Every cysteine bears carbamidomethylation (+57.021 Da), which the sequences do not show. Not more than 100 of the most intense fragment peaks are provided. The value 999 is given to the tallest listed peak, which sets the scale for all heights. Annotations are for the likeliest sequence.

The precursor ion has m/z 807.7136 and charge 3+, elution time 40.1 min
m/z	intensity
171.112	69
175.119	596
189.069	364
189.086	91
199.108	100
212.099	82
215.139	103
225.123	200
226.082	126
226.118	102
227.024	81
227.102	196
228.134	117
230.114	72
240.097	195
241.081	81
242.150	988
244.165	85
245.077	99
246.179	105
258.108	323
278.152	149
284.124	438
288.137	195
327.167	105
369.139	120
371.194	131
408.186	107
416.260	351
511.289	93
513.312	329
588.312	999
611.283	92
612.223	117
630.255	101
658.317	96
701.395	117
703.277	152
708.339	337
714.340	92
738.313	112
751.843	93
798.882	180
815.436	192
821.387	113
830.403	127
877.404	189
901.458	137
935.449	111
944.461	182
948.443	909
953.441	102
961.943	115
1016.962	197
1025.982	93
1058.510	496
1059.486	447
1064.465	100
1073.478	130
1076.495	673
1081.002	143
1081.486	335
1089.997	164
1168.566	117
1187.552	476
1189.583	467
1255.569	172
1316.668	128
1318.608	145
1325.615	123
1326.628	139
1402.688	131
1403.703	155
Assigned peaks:
175.119: y1+
225.123: b2-NH3+
242.150: b2+
371.194: b3+
416.260: y3+
588.312: y5+
701.395: y6+
815.436: y7+
821.387: y14-H2O++
830.403: y14++
1016.962: y17-NH3++
1058.510: y9+
1081.002: y18-H2O++
1081.486: y18-NH3++
1089.997: y18++
1187.552: y10+
1402.688: y12+
1403.703: y12+ isotope
Best candidate: LQEQFDEQSKENENIGDQLR with an M+1 precursor (90%)
Theoretical neutral mass: 2419.1252 Da; Cleavages seen: 11 of 19

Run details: The sample comes from Homo sapiens. Recorded for this sample: clinical group: rheumatoid arthritis; material: CD4+ T cells; treatment: tocilizumab; time: 4 months; method: LC-MS/MS Q Exactive. Peptides were produced with trypsin as the protease. Fragmentation was done with HCD.